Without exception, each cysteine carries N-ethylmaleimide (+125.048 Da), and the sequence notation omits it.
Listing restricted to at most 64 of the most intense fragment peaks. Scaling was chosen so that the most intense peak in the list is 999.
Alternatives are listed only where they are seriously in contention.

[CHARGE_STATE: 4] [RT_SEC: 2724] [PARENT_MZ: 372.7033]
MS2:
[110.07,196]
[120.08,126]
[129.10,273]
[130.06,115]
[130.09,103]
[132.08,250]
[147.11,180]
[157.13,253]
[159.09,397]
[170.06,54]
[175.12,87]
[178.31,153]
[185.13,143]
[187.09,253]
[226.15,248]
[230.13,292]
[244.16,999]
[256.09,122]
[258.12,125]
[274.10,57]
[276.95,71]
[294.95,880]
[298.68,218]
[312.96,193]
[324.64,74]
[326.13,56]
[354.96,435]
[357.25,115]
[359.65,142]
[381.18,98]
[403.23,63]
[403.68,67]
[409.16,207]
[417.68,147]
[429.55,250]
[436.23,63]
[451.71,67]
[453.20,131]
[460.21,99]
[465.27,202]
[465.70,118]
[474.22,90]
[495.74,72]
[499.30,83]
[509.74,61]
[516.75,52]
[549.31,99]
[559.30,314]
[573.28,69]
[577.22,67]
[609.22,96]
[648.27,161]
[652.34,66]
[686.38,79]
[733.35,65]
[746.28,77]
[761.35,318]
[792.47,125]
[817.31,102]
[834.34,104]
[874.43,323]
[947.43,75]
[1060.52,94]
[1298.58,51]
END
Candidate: IAWGMHGGHAIIPK
Estimated probability: 99%
Modified residues: none
Formula: C69H106N20O15S
Precursor error: -1.8 ppm
Bonds covered: 9 of 13
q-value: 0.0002
Neutral mass: 1486.784 Da
Residues the ladder does not order: I1-A2, G4-M5, G7-H9
Assigned peaks: 244.16 [y2], 159.09 [imm(W)], 559.30 [y11 2+], 129.10 [y1-H2O], 157.13 [a2], 226.15 [y2-H2O], 465.27 [y9 2+], 110.07 [imm(H)], 147.11 [y1], 185.13 [b2], 792.47 [y8], 357.25 [y3], 130.09 [y1-NH3], 474.22 [b9 2+], 947.43 [b9], 652.34 [y12 2+], 509.74 [b10 2+], 326.13 [int. GMH]

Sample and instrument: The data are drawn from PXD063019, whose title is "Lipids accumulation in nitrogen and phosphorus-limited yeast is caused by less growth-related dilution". Organisms in this study: Yarrowia lipolytica and Rhodotorula toruloides. The sample: strain: IFO0880; material: cells; method: label-free data-dependent acquisition, Orbitrap Fusion Lumos. Digested with trypsin. These are HCD spectra.